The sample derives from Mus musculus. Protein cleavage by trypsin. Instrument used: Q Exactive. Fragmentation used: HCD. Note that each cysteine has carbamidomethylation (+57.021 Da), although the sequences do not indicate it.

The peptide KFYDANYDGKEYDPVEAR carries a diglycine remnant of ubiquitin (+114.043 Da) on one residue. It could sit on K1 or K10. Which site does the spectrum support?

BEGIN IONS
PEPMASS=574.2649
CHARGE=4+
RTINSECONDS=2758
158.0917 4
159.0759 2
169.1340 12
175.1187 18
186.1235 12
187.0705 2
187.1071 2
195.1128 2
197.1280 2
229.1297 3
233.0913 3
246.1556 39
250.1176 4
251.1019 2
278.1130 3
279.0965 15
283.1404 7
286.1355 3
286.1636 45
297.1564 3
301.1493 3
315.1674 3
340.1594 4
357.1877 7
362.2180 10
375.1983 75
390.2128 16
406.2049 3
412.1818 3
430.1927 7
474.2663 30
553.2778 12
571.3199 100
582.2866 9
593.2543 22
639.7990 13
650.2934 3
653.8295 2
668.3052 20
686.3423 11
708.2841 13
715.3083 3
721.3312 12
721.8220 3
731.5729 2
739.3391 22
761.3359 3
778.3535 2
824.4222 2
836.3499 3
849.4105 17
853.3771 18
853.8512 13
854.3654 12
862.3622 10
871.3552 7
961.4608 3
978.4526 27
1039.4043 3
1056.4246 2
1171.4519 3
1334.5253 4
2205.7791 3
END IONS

Supporting ion data: b(2) at 390.2128, y(11)^2+ at 639.7990 and b(4) at 668.3052. Fit: K1, not K10. The modification lies on K1, hence K(gg)FYDANYDGKEYDPVEAR.

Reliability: 0.99
Fragment annotation:
  175.1187 y(1)
  246.1556 y(2)
  375.1983 y(3)
  474.2663 y(4)
  571.3199 y(5)
  286.1636 y(5)^2+
  686.3423 y(6)
  849.4105 y(7)
  978.4526 y(8)
  582.2866 y(10)^2+
  639.7990 y(11)^2+
  721.3312 y(12)^2+
  778.3535 y(13)^2+
  390.2128 b(2)
  553.2778 b(3)
  668.3052 b(4)
  739.3391 b(5)
  853.3771 b(6)
  862.3622 b(13)^2+
  158.0917 y(1)-NH3
  229.1297 y(2)-NH3
  357.1877 y(3)-H2O
  650.2934 b(4)-H2O
  836.3499 b(6)-NH3
  853.8512 b(13)-NH3^2+
  362.2180 a(2)
  159.0759 internal DA-CO
  169.1340 internal PV-CO
  186.1235 internal GK
  187.0705 internal DA
  197.1280 internal PV
  250.1176 internal NY-CO
  251.1019 internal YD-CO
  278.1130 internal NY
  279.0965 internal YD
  297.1564 internal GKE-H2O
  301.1493 internal DGK
  315.1674 internal GKE
  430.1927 internal DGKE